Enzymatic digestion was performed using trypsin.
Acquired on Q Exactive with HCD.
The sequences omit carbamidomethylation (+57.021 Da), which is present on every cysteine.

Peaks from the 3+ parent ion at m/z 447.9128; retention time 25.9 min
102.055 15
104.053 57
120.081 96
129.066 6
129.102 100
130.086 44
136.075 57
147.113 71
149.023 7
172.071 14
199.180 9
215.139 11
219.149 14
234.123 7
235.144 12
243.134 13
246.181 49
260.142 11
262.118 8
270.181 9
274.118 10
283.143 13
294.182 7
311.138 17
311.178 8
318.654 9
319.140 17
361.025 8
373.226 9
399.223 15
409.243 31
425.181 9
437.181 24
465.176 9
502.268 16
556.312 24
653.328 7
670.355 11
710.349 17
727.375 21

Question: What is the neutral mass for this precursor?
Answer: 1340.717 Da, which is the difference m/z − 1.00728 multiplied by 3.

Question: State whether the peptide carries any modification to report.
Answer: None.

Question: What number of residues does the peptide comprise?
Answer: Its length is 11 residues.

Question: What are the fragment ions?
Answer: y1 +K 147.113, y2 +V 246.181, y3 +Y 409.243, y4 +F 556.312, y5 +N 670.355, y6 +G 727.375, b2 +MK 260.142, b3 +L 373.226, b4 +E 502.268, y1-H2O 129.102, y1-NH3 130.086, y5-NH3 653.328, y6-NH3 710.349, GN internal 172.071, LE-CO internal 215.139, NF-CO internal 234.123, LE internal 243.134, NF internal 262.118, FY-CO internal 283.143, FY internal 311.138, GNF internal 319.140, NFY internal 425.181, Imm-E 102.055, Imm-M 104.053, Imm-F 120.081, Imm-Y 136.075

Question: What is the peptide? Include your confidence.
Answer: MKLELGNFYVK (secure, 99%)

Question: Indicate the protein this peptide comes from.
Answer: Glycine reductase (SAMN05660923_01177, A0A1H2W627, Tepidimicrobium xylanilyticum), residues 1 to 11.